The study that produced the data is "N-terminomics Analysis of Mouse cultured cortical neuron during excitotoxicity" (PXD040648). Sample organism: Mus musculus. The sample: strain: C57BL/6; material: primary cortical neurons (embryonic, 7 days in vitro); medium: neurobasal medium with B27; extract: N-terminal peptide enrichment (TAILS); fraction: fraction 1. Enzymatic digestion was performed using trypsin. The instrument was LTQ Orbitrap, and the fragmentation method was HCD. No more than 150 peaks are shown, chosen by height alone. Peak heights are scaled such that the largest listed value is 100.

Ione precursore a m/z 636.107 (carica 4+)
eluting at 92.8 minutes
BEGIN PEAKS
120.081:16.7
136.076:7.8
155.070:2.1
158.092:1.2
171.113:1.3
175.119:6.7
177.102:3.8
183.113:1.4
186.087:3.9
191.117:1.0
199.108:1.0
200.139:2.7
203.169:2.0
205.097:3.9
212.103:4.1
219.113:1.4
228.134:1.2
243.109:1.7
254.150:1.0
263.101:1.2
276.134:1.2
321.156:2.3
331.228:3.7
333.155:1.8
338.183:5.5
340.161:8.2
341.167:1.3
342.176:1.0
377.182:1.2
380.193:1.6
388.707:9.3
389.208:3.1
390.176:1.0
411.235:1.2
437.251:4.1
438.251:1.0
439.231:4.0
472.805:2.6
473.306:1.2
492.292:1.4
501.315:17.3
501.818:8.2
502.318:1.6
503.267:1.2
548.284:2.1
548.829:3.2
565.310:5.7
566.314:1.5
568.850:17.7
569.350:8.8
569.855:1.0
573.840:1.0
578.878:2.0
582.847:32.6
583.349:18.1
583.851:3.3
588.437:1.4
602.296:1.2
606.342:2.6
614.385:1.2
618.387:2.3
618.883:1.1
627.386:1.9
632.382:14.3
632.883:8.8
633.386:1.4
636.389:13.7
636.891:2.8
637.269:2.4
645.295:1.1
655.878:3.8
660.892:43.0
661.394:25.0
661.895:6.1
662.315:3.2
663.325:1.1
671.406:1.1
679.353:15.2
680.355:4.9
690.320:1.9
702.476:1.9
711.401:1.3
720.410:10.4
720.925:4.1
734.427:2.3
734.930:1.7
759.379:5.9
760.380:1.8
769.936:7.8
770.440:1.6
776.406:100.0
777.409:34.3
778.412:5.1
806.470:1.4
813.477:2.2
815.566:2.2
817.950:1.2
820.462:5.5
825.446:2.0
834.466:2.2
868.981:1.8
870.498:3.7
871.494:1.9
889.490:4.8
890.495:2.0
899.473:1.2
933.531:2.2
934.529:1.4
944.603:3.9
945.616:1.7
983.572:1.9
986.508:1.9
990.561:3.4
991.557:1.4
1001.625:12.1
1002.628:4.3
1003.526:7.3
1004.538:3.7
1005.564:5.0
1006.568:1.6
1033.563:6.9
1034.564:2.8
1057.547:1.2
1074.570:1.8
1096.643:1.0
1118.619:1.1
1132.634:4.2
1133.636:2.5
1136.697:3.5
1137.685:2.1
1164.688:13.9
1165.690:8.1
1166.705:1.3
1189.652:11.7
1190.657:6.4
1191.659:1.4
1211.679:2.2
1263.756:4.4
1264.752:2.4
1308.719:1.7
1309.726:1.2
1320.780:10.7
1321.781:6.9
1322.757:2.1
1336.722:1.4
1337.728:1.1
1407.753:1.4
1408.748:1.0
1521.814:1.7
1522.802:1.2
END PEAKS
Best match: (+32.06)-VAQPK(+32.06)NLEGYVGFANLPNQVYR, probability 90%
Elemental formula: C117H173[2H]8N31O32; Share of listed intensity explained: 73%; Cleavages seen: 19 of 21; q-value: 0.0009; Protein: Septin (Septin7, E9Q1G8); Protein positions: 21-42; Neutral mass: 2540.399 Da; Residues the ladder does not order: V1-A2, P4-K5
Labelled peaks: imm(F) = 120.081 | imm(Y) = 136.076 | y1-NH3 = 158.092 | y1 = 175.119 | int GF-CO = 177.102 | int AN = 186.087 | int FA-CO = 191.117 | int NL-CO = 200.139 | b2 = 203.169 | int GF = 205.097 | int PN = 212.103 | int FA = 219.113 | int NL = 228.134 | int NQ = 243.109 | int GFA = 276.134 | y2-NH3 = 321.156 | b3 = 331.228 | int FAN = 333.155 | y2 = 338.183 | int PNQ = 340.161 | int PNQ M+1 = 341.167 | int NQV = 342.176 | int GYVG = 377.182 | y6-NH3++ = 380.193 | y6++ = 388.707 | y6++ M+1 = 389.208 | int GFAN = 390.176 | y3 = 437.251 | y3 M+1 = 438.251 | int NLPN = 439.231 | b8++ = 472.805 | b8++ M+1 = 473.306 | b9++ = 501.315 | b9++ M+1 = 501.818 | b9++ M+2 = 502.318 | y4-NH3 = 548.284 | y4 = 565.310 | y4 M+1 = 566.314 | b10-H2O++ = 573.840 | b10++ = 582.847 | b10++ M+1 = 583.349 | b10++ M+2 = 583.851 | b5 = 588.437 | int PNQVY = 602.296 | int PK(+32.06)NLE = 614.385 | b11++ = 632.382 | b11++ M+1 = 632.883 | b11++ M+2 = 633.386 | b12++ = 660.892 | b12++ M+1 = 661.394 | b12++ M+2 = 661.895 | int PK(+32.06)NLEG = 671.406 | y5 = 679.353 | y5 M+1 = 680.355 | b6 = 702.476 | b13++ = 734.427 | b13++ M+1 = 734.930 | y6-NH3 = 759.379 | y6-NH3 M+1 = 760.380 | y6 = 776.406 | y6 M+1 = 777.409 | y6 M+2 = 778.412 | b7 = 815.566 | y7 = 889.490 | y7 M+1 = 890.495 | b8 = 944.603 | y8-NH3 = 986.508 | b9 = 1001.625 | b9 M+1 = 1002.628 | y8 = 1003.526 | y9-NH3 = 1057.547 | y9 = 1074.570 | a10 = 1136.697 | b10 = 1164.688 | b10 M+1 = 1165.690 | b11 = 1263.756 | b11 M+1 = 1264.752 | b12 = 1320.780 | b12 M+1 = 1321.781